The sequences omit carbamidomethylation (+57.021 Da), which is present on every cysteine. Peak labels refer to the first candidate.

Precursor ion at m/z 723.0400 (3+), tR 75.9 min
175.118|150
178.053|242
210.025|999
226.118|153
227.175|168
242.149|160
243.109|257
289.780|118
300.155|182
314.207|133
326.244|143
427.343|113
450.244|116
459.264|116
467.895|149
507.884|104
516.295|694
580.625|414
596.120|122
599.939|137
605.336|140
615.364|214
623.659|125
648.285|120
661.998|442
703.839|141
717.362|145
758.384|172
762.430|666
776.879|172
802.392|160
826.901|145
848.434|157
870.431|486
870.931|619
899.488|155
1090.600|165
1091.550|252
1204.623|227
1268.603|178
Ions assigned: 175.118 y1, 300.155 b3, 450.244 y7^2+, 516.295 y4, 615.364 y5, 717.362 parent-17^3+, 758.384 y13^2+, 762.430 y6, 776.879 b14^2+, 870.431 y15^2+, 870.931 y15^2+ isotope, 899.488 y7, 1268.603 b12
Plausible peptides:
1. IADKHSSASLEEHFVPMLR 0.90
Molecular formula: C95H151N27O29S
Calculated monoisotopic mass: 2166.0892 Da
Mass error: +4.1 ppm
Matched intensity: 41%
Cleavages seen: 8 of 18
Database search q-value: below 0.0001
Protein match: Probable serine/threonine-protein phosphatase PP2A regulatory subunit (paa-1, Q09543)
Location: 117-135
Residues whose order the peaks leave open: I1-D3, H5-S6, S7-E12, P16-L18

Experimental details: Material from Caenorhabditis elegans was analysed. About 4000 worms per sample lysed with a TissueLyser II, in-solution tryptic digestion, micro-SPE clean-up, LC-MS/MS on a Q Exactive. Conditions of this sample: material: whole worms; extract: tryptic digest of worm lysate. The enzyme used for digestion was trypsin. The mass spectrometer was Q Exactive.